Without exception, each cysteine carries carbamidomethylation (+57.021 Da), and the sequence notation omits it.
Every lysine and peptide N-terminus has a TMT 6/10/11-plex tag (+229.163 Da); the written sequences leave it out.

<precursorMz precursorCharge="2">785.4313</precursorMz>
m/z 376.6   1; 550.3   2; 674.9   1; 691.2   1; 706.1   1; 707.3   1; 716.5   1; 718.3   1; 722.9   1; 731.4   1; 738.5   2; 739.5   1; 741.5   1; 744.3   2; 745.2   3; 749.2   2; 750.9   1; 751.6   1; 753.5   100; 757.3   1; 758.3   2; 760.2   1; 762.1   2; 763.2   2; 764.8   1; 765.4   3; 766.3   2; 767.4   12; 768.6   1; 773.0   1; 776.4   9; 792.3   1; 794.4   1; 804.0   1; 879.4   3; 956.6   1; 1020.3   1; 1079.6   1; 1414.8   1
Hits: unassigned

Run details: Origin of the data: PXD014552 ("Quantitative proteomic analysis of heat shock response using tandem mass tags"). The sample analysed here came from Saccharomyces cerevisiae. Recorded for this sample: run type: fraction series; method: TMT 2-plex, multinotch SPS-MS3, Orbitrap Fusion; fraction: fraction 20. Expect fragment mass errors of up to 0.5 m/z.